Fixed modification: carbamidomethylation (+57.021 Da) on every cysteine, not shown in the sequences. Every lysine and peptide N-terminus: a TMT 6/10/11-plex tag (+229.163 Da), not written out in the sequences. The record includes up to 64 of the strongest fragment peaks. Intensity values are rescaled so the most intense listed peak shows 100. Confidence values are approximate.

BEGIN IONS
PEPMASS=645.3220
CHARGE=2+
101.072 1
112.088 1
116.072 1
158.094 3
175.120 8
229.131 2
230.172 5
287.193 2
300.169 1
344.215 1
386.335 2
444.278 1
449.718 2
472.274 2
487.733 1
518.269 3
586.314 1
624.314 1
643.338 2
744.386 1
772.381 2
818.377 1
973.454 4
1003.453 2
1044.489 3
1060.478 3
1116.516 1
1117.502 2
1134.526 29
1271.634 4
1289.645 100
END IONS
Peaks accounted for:
175.120: y1 +R
518.269: y6
818.377: y10
1003.453: y12 +GQ
287.193: b1 +G
344.215: b2 +G
472.274: b3 +Q
586.314: b5 +GG
643.338: b6 +G
772.381: b7 +Q[Deamidated]
973.454: b10 +SGG
1044.489: b11 +A
158.094: y1-NH3
229.131: y2-NH3
300.169: y3-NH3
444.278: a3
744.386: a7
1289.645: p
101.072: immonium Q
112.088: immonium R-NH3
230.172: tag ion
Putative peptide: GGQGGGQ[Deamidated]SGGAAR
Estimated probability: 99%
Modified residues: deamidation on Q7 | Chemical formula: C47[13C]4H85N18[15N]O20 | Error: -2.2 ppm | Bond coverage: 9 of 12 | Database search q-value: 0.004 | Source protein: Single-stranded DNA-binding protein (ssb, Q0KEL9) | Location: 148-160 | Residues the ladder does not order: S8-G10

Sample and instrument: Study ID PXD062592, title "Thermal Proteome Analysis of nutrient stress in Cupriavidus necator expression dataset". The sample under study is from Cupriavidus necator H16. The sample: strain: H16; material: cells. The proteins had been digested by trypsin. Note that the instrument was Q Exactive. Charge deconvolution was applied to those fragments whose charge was readable.